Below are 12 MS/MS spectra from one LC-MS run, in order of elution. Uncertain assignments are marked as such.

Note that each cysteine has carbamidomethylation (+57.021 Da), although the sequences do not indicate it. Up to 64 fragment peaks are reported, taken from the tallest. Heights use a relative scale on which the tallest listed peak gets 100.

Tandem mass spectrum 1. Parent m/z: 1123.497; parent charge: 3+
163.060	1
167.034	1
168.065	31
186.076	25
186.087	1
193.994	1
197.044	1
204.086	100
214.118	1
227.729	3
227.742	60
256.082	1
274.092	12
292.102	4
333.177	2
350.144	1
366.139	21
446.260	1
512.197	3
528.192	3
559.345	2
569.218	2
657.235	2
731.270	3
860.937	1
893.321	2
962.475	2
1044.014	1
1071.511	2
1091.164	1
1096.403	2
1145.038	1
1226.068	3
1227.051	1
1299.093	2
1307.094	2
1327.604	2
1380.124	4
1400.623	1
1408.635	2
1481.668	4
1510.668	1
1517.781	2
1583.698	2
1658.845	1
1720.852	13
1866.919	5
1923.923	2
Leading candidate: NVETNNSTVLIEGK, glycosylated (about 1851 Da of glycan, composition uncertain)
Estimated confidence: 0.90
Runners-up: none
Observed mass: 3367.469 Da
Interpreted peaks:
163.060	1	unassigned
167.034	1	unassigned
168.065	31	HexNAc-2H2O
186.076	25	HexNAc-H2O
186.087	1	unassigned
193.994	1	unassigned
197.044	1	unassigned
204.086	100	HexNAc
214.118	1	b2
227.729	3	unassigned
227.742	60	unassigned
256.082	1	unassigned
274.092	12	unassigned
292.102	4	unassigned
333.177	2	y3
350.144	1	unassigned
366.139	21	HexHexNAc
446.260	1	y4
512.197	3	HexHexNAcFuc
528.192	3	Hex2HexNAc
559.345	2	y5
569.218	2	unassigned
657.235	2	unassigned
731.270	3	unassigned
860.937	1	Y1++
893.321	2	unassigned
962.475	2	Y2++
1044.014	1	unassigned
1071.511	2	unassigned
1091.164	1	unassigned
1096.403	2	unassigned
1145.038	1	unassigned
1226.068	3	unassigned
1227.051	1	unassigned
1299.093	2	unassigned
1307.094	2	unassigned
1327.604	2	unassigned
1380.124	4	unassigned
1400.623	1	unassigned
1408.635	2	unassigned
1481.668	4	unassigned
1510.668	1	unassigned
1517.781	2	Y0
1583.698	2	unassigned
1658.845	1	unassigned
1720.852	13	Y1
1866.919	5	Y1+Fuc
1923.923	2	Y2

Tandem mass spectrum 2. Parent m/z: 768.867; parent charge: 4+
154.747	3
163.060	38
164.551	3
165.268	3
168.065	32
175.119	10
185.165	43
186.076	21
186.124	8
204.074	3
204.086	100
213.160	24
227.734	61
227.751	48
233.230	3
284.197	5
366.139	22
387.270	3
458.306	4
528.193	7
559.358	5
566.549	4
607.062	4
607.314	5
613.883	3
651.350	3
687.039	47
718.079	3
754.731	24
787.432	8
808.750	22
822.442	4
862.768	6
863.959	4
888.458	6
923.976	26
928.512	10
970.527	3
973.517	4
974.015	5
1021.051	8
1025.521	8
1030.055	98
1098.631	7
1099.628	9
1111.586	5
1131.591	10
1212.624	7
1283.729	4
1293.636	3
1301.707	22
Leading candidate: IVASDSGKPSLN(HexNAc2Hex5)QTALVR
Estimated confidence: 0.90
Runners-up: none
Modifications: an N-glycan of composition HexNAc2Hex5 on N12; Theoretical neutral mass: 3071.4392 Da; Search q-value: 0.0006; Observed mass: 3071.439 Da
Interpreted peaks:
154.747	3	unassigned
163.060	38	unassigned
164.551	3	unassigned
165.268	3	unassigned
168.065	32	HexNAc-2H2O
175.119	10	y1
185.165	43	a2
186.076	21	HexNAc-H2O
186.124	8	internal GK
204.074	3	unassigned
204.086	100	HexNAc
213.160	24	b2
227.734	61	unassigned
227.751	48	unassigned
233.230	3	unassigned
284.197	5	b3
366.139	22	HexHexNAc
387.270	3	y3
458.306	4	y4
528.193	7	Hex2HexNAc
559.358	5	y5
566.549	4	unassigned
607.062	4	unassigned
607.314	5	unassigned
613.883	3	unassigned
651.350	3	unassigned
687.039	47	Y1+++
718.079	3	unassigned
754.731	24	Y2+++
787.432	8	unassigned
808.750	22	Y3+++
822.442	4	y16++
862.768	6	Y4+++
863.959	4	unassigned
888.458	6	unassigned
923.976	26	unassigned
928.512	10	Y0++
970.527	3	unassigned
973.517	4	unassigned
974.015	5	unassigned
1021.051	8	unassigned
1025.521	8	unassigned
1030.055	98	Y1++
1098.631	7	y10
1099.628	9	y10 isotope
1111.586	5	unassigned
1131.591	10	Y2++
1212.624	7	Y3++
1283.729	4	y12
1293.636	3	Y4++
1301.707	22	unassigned

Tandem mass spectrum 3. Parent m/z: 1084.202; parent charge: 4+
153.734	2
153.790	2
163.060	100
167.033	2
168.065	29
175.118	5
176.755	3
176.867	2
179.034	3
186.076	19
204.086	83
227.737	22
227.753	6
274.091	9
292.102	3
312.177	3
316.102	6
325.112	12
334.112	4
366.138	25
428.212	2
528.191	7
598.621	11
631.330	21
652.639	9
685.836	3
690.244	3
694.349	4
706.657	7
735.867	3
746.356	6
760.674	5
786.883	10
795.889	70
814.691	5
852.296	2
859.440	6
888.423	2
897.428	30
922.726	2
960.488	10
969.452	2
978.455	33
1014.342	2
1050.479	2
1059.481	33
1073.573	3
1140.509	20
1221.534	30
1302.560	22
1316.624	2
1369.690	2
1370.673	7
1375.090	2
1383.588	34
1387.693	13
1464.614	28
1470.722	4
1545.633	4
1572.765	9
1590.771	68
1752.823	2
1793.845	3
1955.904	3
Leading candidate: EANLTLDGYVHR plus an N-glycan near 2944 Da; its composition is open, taking the precursor as the M+2 isotope peak
Estimated confidence: 0.90
Runners-up: none
Observed mass: 4332.779 Da
Interpreted peaks:
153.734	2	unassigned
153.790	2	unassigned
163.060	100	unassigned
167.033	2	unassigned
168.065	29	HexNAc-2H2O
175.118	5	y1
176.755	3	unassigned
176.867	2	unassigned
179.034	3	unassigned
186.076	19	HexNAc-H2O
204.086	83	HexNAc
227.737	22	unassigned
227.753	6	unassigned
274.091	9	NeuAc-H2O
292.102	3	NeuAc
312.177	3	y2
316.102	6	unassigned
325.112	12	unassigned
334.112	4	unassigned
366.138	25	HexHexNAc
428.212	2	b4
528.191	7	Hex2HexNAc
598.621	11	Y2+++
631.330	21	y5
652.639	9	Y3+++
685.836	3	unassigned
690.244	3	unassigned
694.349	4	Y0++
706.657	7	Y4+++
735.867	3	unassigned
746.356	6	y6
760.674	5	Y5+++
786.883	10	unassigned
795.889	70	Y1++
814.691	5	unassigned
852.296	2	unassigned
859.440	6	y7
888.423	2	unassigned
897.428	30	Y2++
922.726	2	unassigned
960.488	10	y8
969.452	2	unassigned
978.455	33	Y3++
1014.342	2	unassigned
1050.479	2	unassigned
1059.481	33	unassigned
1073.573	3	y9
1140.509	20	Y5++
1221.534	30	unassigned
1302.560	22	unassigned
1316.624	2	unassigned
1369.690	2	unassigned
1370.673	7	unassigned
1375.090	2	unassigned
1383.588	34	unassigned
1387.693	13	Y0
1464.614	28	unassigned
1470.722	4	unassigned
1545.633	4	unassigned
1572.765	9	unassigned
1590.771	68	Y1
1752.823	2	unassigned
1793.845	3	Y2
1955.904	3	Y3

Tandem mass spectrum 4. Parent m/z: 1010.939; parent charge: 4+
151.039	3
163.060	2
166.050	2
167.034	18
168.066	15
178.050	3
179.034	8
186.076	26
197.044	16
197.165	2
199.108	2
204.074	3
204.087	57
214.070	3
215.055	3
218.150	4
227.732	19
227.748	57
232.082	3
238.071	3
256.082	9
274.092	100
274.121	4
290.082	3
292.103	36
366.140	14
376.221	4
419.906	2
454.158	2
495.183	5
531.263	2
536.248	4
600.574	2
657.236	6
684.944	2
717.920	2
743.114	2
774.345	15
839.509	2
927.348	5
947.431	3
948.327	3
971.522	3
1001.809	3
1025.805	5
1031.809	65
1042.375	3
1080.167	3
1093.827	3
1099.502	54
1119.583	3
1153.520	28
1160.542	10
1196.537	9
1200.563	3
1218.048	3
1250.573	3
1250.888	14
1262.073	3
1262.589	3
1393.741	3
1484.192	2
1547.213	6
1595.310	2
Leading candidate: unknown
Observed mass: 4039.727 Da

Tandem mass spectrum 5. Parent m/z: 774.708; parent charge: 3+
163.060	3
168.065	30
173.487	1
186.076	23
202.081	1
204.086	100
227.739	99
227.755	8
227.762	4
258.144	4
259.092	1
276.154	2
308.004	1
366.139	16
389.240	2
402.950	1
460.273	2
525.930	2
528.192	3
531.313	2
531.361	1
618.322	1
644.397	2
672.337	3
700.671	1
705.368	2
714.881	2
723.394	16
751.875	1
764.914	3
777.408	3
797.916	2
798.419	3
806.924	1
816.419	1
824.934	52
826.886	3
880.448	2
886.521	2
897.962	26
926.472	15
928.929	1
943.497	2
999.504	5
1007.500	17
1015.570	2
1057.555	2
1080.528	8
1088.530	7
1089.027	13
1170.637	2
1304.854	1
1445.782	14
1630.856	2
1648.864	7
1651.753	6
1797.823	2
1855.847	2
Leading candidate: N(HexNAc2Hex2Fuc1)STKEEILAALEK
Estimated confidence: 0.90
Runners-up: none
Modifications: an N-glycan of composition HexNAc2Hex2Fuc1 on N1; Theoretical neutral mass: 2321.0996 Da; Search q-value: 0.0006; Observed mass: 2321.102 Da
Interpreted peaks:
163.060	3	unassigned
168.065	30	HexNAc-2H2O
173.487	1	unassigned
186.076	23	HexNAc-H2O
202.081	1	b2
204.086	100	HexNAc
227.739	99	unassigned
227.755	8	unassigned
227.762	4	unassigned
258.144	4	y2-H2O
259.092	1	internal EE
276.154	2	y2
308.004	1	unassigned
366.139	16	HexHexNAc
389.240	2	y3
402.950	1	unassigned
460.273	2	y4
525.930	2	unassigned
528.192	3	Hex2HexNAc
531.313	2	y5
531.361	1	unassigned
618.322	1	unassigned
644.397	2	y6
672.337	3	unassigned
700.671	1	unassigned
705.368	2	unassigned
714.881	2	unassigned
723.394	16	Y0++
751.875	1	unassigned
764.914	3	unassigned
777.408	3	unassigned
797.916	2	unassigned
798.419	3	unassigned
806.924	1	unassigned
816.419	1	unassigned
824.934	52	Y1++
826.886	3	unassigned
880.448	2	unassigned
886.521	2	y8
897.962	26	Y1+Fuc++
926.472	15	Y2++
928.929	1	unassigned
943.497	2	unassigned
999.504	5	Y2+Fuc++
1007.500	17	Y3++
1015.570	2	y9
1057.555	2	b10
1080.528	8	unassigned
1088.530	7	Y4++
1089.027	13	Y4++ isotope
1170.637	2	b11
1304.854	1	unassigned
1445.782	14	Y0
1630.856	2	unassigned
1648.864	7	Y1
1651.753	6	unassigned
1797.823	2	unassigned
1855.847	2	unassigned

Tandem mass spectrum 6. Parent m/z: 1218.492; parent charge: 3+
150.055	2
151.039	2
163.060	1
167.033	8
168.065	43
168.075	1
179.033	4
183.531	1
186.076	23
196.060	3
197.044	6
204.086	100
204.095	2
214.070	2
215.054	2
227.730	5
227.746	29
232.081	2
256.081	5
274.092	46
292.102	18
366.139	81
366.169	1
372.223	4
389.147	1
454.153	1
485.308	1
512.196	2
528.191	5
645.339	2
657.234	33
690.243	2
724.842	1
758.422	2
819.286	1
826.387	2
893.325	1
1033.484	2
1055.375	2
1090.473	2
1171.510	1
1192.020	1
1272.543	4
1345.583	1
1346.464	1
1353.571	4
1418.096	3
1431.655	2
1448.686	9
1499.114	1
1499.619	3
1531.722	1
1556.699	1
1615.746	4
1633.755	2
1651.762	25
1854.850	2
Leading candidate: NSTLCDLCIGPAK carrying about 2205 Da of N-glycan of unsettled composition
Estimated confidence: 0.90
Runners-up: none
Observed mass: 3652.454 Da
Interpreted peaks:
150.055	2	unassigned
151.039	2	unassigned
163.060	1	unassigned
167.033	8	unassigned
168.065	43	HexNAc-2H2O
168.075	1	unassigned
179.033	4	unassigned
183.531	1	unassigned
186.076	23	HexNAc-H2O
196.060	3	unassigned
197.044	6	unassigned
204.086	100	HexNAc
204.095	2	unassigned
214.070	2	unassigned
215.054	2	unassigned
227.730	5	unassigned
227.746	29	unassigned
232.081	2	unassigned
256.081	5	unassigned
274.092	46	NeuAc-H2O
292.102	18	NeuAc
366.139	81	HexHexNAc
366.169	1	unassigned
372.223	4	y4
389.147	1	internal LCD
454.153	1	unassigned
485.308	1	y5
512.196	2	unassigned
528.191	5	Hex2HexNAc
645.339	2	y6
657.234	33	HexHexNAcNeuAc
690.243	2	unassigned
724.842	1	Y0++
758.422	2	y7
819.286	1	unassigned
826.387	2	Y1++
893.325	1	unassigned
1033.484	2	y9
1055.375	2	unassigned
1090.473	2	unassigned
1171.510	1	unassigned
1192.020	1	unassigned
1272.543	4	unassigned
1345.583	1	unassigned
1346.464	1	unassigned
1353.571	4	unassigned
1418.096	3	unassigned
1431.655	2	unassigned
1448.686	9	Y0
1499.114	1	unassigned
1499.619	3	unassigned
1531.722	1	unassigned
1556.699	1	unassigned
1615.746	4	unassigned
1633.755	2	unassigned
1651.762	25	Y1
1854.850	2	Y2

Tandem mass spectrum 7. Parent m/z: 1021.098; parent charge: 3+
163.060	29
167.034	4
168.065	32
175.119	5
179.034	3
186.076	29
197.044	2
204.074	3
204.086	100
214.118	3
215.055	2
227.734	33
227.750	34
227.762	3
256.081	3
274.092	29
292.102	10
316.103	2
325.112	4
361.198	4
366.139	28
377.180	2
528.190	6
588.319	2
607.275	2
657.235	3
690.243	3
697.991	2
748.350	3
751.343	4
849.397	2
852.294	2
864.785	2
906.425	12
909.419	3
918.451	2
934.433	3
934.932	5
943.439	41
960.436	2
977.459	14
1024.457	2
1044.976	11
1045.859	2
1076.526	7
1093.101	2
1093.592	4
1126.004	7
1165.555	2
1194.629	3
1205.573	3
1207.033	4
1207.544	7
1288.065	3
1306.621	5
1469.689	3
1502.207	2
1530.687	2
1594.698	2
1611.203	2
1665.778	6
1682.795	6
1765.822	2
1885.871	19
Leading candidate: VNYTEVAGTCNLWR with an N-glycan of about 1378 Da, composition not settled
Estimated confidence: 0.90
Runners-up: none
Observed mass: 3060.272 Da
Interpreted peaks:
163.060	29	unassigned
167.034	4	unassigned
168.065	32	HexNAc-2H2O
175.119	5	y1
179.034	3	unassigned
186.076	29	HexNAc-H2O
197.044	2	unassigned
204.074	3	unassigned
204.086	100	HexNAc
214.118	3	b2
215.055	2	unassigned
227.734	33	unassigned
227.750	34	unassigned
227.762	3	unassigned
256.081	3	unassigned
274.092	29	unassigned
292.102	10	unassigned
316.103	2	unassigned
325.112	4	unassigned
361.198	4	y2
366.139	28	HexHexNAc
377.180	2	b3
528.190	6	Hex2HexNAc
588.319	2	y4
607.275	2	b5
657.235	3	unassigned
690.243	3	unassigned
697.991	2	unassigned
748.350	3	y5
751.343	4	unassigned
849.397	2	y6
852.294	2	unassigned
864.785	2	unassigned
906.425	12	y7
909.419	3	unassigned
918.451	2	unassigned
934.433	3	unassigned
934.932	5	unassigned
943.439	41	Y1++
960.436	2	y8-NH3
977.459	14	y8
1024.457	2	unassigned
1044.976	11	Y2++
1045.859	2	unassigned
1076.526	7	y9
1093.101	2	unassigned
1093.592	4	unassigned
1126.004	7	Y3++
1165.555	2	unassigned
1194.629	3	unassigned
1205.573	3	y10
1207.033	4	Y4++
1207.544	7	Y4++ isotope
1288.065	3	Y5++
1306.621	5	y11
1469.689	3	y12
1502.207	2	unassigned
1530.687	2	unassigned
1594.698	2	unassigned
1611.203	2	unassigned
1665.778	6	unassigned
1682.795	6	Y0
1765.822	2	unassigned
1885.871	19	Y1

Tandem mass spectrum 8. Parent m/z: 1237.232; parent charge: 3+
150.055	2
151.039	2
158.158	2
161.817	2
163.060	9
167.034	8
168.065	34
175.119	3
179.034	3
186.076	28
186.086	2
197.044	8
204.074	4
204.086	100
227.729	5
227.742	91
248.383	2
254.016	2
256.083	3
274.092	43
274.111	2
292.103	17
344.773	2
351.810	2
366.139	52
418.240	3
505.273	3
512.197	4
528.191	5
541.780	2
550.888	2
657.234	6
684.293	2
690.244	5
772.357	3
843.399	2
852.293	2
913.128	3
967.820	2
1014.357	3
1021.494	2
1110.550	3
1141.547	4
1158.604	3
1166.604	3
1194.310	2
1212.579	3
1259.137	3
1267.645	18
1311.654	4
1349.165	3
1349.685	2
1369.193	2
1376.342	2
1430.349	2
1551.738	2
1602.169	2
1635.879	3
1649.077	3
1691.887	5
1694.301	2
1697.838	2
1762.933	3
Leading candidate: VTNSNANAAGPLIVAGYNVSGSVR with an N-glycan of about 1378 Da, composition not settled
Estimated confidence: 0.90
Runners-up: none
Observed mass: 3708.674 Da
Interpreted peaks:
150.055	2	unassigned
151.039	2	unassigned
158.158	2	unassigned
161.817	2	unassigned
163.060	9	unassigned
167.034	8	unassigned
168.065	34	HexNAc-2H2O
175.119	3	y1
179.034	3	unassigned
186.076	28	HexNAc-H2O
186.086	2	internal NA
197.044	8	unassigned
204.074	4	unassigned
204.086	100	HexNAc
227.729	5	unassigned
227.742	91	unassigned
248.383	2	unassigned
254.016	2	unassigned
256.083	3	unassigned
274.092	43	unassigned
274.111	2	unassigned
292.103	17	unassigned
344.773	2	unassigned
351.810	2	unassigned
366.139	52	HexHexNAc
418.240	3	y4
505.273	3	y5
512.197	4	unassigned
528.191	5	Hex2HexNAc
541.780	2	unassigned
550.888	2	unassigned
657.234	6	unassigned
684.293	2	b7-NH3
690.244	5	unassigned
772.357	3	b8
843.399	2	b9
852.293	2	unassigned
913.128	3	Y2+++
967.820	2	unassigned
1014.357	3	unassigned
1021.494	2	unassigned
1110.550	3	b12
1141.547	4	unassigned
1158.604	3	unassigned
1166.604	3	unassigned
1194.310	2	unassigned
1212.579	3	unassigned
1259.137	3	unassigned
1267.645	18	Y1++
1311.654	4	unassigned
1349.165	3	unassigned
1349.685	2	unassigned
1369.193	2	Y2++
1376.342	2	unassigned
1430.349	2	unassigned
1551.738	2	unassigned
1602.169	2	unassigned
1635.879	3	unassigned
1649.077	3	unassigned
1691.887	5	unassigned
1694.301	2	unassigned
1697.838	2	unassigned
1762.933	3	unassigned

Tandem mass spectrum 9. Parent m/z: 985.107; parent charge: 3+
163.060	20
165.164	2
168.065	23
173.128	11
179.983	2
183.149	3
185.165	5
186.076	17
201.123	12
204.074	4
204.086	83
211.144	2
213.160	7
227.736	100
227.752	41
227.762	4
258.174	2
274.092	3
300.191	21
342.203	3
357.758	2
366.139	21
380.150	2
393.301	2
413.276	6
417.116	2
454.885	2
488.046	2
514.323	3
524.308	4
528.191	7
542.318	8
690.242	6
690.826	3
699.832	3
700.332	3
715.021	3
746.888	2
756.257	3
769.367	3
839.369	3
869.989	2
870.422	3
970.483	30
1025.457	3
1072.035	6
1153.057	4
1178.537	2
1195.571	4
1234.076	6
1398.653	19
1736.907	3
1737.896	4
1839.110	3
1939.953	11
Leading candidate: SIVLEPIYWN(HexNAc2Hex5)SSNSK
Estimated confidence: 0.90
Runners-up: none
Modifications: an N-glycan of composition HexNAc2Hex5 on N10; Theoretical neutral mass: 2952.3010 Da; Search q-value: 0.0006; Observed mass: 2952.299 Da
Interpreted peaks:
163.060	20	unassigned
165.164	2	unassigned
168.065	23	HexNAc-2H2O
173.128	11	a2
179.983	2	unassigned
183.149	3	internal PI-CO
185.165	5	internal IV-CO
186.076	17	HexNAc-H2O
201.123	12	b2
204.074	4	unassigned
204.086	83	HexNAc
211.144	2	internal PI
213.160	7	internal IV
227.736	100	unassigned
227.752	41	unassigned
227.762	4	unassigned
258.174	2	unassigned
274.092	3	unassigned
300.191	21	b3
342.203	3	internal VLE
357.758	2	unassigned
366.139	21	HexHexNAc
380.150	2	unassigned
393.301	2	unassigned
413.276	6	b4
417.116	2	unassigned
454.885	2	unassigned
488.046	2	unassigned
514.323	3	a5
524.308	4	b5-H2O
528.191	7	Hex2HexNAc
542.318	8	b5
690.242	6	unassigned
690.826	3	unassigned
699.832	3	unassigned
700.332	3	unassigned
715.021	3	Y2+++
746.888	2	unassigned
756.257	3	unassigned
769.367	3	unassigned
839.369	3	unassigned
869.989	2	unassigned
870.422	3	unassigned
970.483	30	Y1++
1025.457	3	unassigned
1072.035	6	unassigned
1153.057	4	Y3++
1178.537	2	y10-NH3
1195.571	4	y10
1234.076	6	Y4++
1398.653	19	unassigned
1736.907	3	unassigned
1737.896	4	unassigned
1839.110	3	unassigned
1939.953	11	Y1

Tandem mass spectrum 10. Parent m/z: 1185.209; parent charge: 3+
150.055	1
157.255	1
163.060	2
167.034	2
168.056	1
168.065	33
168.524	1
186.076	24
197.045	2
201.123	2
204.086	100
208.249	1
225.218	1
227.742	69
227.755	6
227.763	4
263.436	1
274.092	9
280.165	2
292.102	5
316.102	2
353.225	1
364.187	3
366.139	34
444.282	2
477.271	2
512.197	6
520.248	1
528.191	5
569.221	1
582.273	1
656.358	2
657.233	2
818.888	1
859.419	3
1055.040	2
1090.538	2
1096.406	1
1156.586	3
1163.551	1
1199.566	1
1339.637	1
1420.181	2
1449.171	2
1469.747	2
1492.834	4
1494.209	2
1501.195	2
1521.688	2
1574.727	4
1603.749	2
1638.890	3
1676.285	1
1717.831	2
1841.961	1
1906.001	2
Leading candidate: TVYLYPNQTGLPDPLSK plus an N-glycan near 1648 Da; its composition is open
Estimated confidence: 0.90
Runners-up: none
Observed mass: 3552.605 Da
Interpreted peaks:
150.055	1	unassigned
157.255	1	unassigned
163.060	2	unassigned
167.034	2	unassigned
168.056	1	unassigned
168.065	33	HexNAc-2H2O
168.524	1	unassigned
186.076	24	HexNAc-H2O
197.045	2	unassigned
201.123	2	b2
204.086	100	HexNAc
208.249	1	unassigned
225.218	1	unassigned
227.742	69	unassigned
227.755	6	unassigned
227.763	4	unassigned
263.436	1	unassigned
274.092	9	unassigned
280.165	2	unassigned
292.102	5	unassigned
316.102	2	unassigned
353.225	1	unassigned
364.187	3	b3
366.139	34	HexHexNAc
444.282	2	y4
477.271	2	b4
512.197	6	HexHexNAcFuc
520.248	1	unassigned
528.191	5	Hex2HexNAc
569.221	1	unassigned
582.273	1	unassigned
656.358	2	y6
657.233	2	unassigned
818.888	1	unassigned
859.419	3	unassigned
1055.040	2	Y1++
1090.538	2	unassigned
1096.406	1	unassigned
1156.586	3	Y2++
1163.551	1	unassigned
1199.566	1	unassigned
1339.637	1	unassigned
1420.181	2	unassigned
1449.171	2	unassigned
1469.747	2	unassigned
1492.834	4	unassigned
1494.209	2	unassigned
1501.195	2	unassigned
1521.688	2	unassigned
1574.727	4	unassigned
1603.749	2	unassigned
1638.890	3	unassigned
1676.285	1	unassigned
1717.831	2	unassigned
1841.961	1	unassigned
1906.001	2	Y0

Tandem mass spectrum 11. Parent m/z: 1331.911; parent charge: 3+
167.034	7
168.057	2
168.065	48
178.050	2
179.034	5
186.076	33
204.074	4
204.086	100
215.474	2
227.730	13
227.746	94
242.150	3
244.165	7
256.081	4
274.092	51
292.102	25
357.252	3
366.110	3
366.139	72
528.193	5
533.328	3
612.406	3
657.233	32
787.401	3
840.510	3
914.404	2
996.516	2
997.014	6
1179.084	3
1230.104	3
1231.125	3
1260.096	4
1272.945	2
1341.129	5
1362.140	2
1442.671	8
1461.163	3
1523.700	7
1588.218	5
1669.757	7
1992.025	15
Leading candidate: LDN(HexNAc4Hex5NeuAc2)TSMSTVIDGVVLPK
Estimated confidence: 0.90
Runners-up: none
Modifications: an N-glycan of composition HexNAc4Hex5NeuAc2 on N3; Theoretical neutral mass: 3992.7063 Da; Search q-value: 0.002; Observed mass: 3992.711 Da
Interpreted peaks:
167.034	7	unassigned
168.057	2	unassigned
168.065	48	HexNAc-2H2O
178.050	2	unassigned
179.034	5	unassigned
186.076	33	HexNAc-H2O
204.074	4	unassigned
204.086	100	HexNAc
215.474	2	unassigned
227.730	13	unassigned
227.746	94	unassigned
242.150	3	unassigned
244.165	7	y2
256.081	4	unassigned
274.092	51	NeuAc-H2O
292.102	25	NeuAc
357.252	3	y3
366.110	3	unassigned
366.139	72	HexHexNAc
528.193	5	Hex2HexNAc
533.328	3	unassigned
612.406	3	y6
657.233	32	HexHexNAcNeuAc
787.401	3	unassigned
840.510	3	y8
914.404	2	unassigned
996.516	2	Y1++
997.014	6	unassigned
1179.084	3	Y3++
1230.104	3	unassigned
1231.125	3	unassigned
1260.096	4	Y4++
1272.945	2	unassigned
1341.129	5	Y5++
1362.140	2	unassigned
1442.671	8	unassigned
1461.163	3	unassigned
1523.700	7	unassigned
1588.218	5	unassigned
1669.757	7	unassigned
1992.025	15	Y1

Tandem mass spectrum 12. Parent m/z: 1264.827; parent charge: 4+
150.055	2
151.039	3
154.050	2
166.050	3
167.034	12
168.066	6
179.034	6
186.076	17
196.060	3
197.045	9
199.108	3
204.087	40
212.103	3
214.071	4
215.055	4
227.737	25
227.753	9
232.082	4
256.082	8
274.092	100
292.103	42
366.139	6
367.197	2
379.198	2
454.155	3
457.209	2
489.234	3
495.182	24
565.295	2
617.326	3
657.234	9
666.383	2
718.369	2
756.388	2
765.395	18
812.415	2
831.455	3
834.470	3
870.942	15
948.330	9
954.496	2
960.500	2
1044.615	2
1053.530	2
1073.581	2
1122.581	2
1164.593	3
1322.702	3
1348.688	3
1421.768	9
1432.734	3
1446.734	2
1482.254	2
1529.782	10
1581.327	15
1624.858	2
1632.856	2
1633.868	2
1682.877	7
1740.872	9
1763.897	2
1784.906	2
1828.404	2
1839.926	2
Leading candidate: VVAPTPTPAPIYDVPNPPFDLELTNQLDK + O-linked sugar of composition HexNAc2Hex2NeuAc4 (+1894.646 Da) (site open)
Estimated confidence: 0.90
Runners-up: none
Observed mass: 5055.279 Da
Interpreted peaks:
150.055	2	unassigned
151.039	3	unassigned
154.050	2	unassigned
166.050	3	unassigned
167.034	12	unassigned
168.066	6	HexNAc-2H2O
179.034	6	unassigned
186.076	17	HexNAc-H2O
196.060	3	unassigned
197.045	9	unassigned
199.108	3	internal PT
204.087	40	HexNAc
212.103	3	internal PN
214.071	4	unassigned
215.055	4	unassigned
227.737	25	unassigned
227.753	9	unassigned
232.082	4	unassigned
256.082	8	unassigned
274.092	100	NeuAc-H2O
292.103	42	NeuAc
366.139	6	HexHexNAc
367.197	2	internal APTP
379.198	2	unassigned
454.155	3	unassigned
457.209	2	internal PPFD
489.234	3	internal PIYD
495.182	24	unassigned
565.295	2	internal PTPTPA
617.326	3	y5
657.234	9	HexHexNAcNeuAc
666.383	2	b7
718.369	2	y6
756.388	2	y13-H2O++
765.395	18	y13++
812.415	2	unassigned
831.455	3	y7
834.470	3	b9
870.942	15	y15++
948.330	9	unassigned
954.496	2	unassigned
960.500	2	y8
1044.615	2	b11
1053.530	2	unassigned
1073.581	2	y9
1122.581	2	unassigned
1164.593	3	y20++
1322.702	3	b13
1348.688	3	unassigned
1421.768	9	b14
1432.734	3	y12
1446.734	2	y26++
1482.254	2	y27++
1529.782	10	y13
1581.327	15	Y0++
1624.858	2	unassigned
1632.856	2	b16
1633.868	2	b16 isotope
1682.877	7	Y1++
1740.872	9	y15
1763.897	2	unassigned
1784.906	2	unassigned
1828.404	2	unassigned
1839.926	2	y16

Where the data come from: Digest: trypsin. For these spectra the fragmentation method was HCD.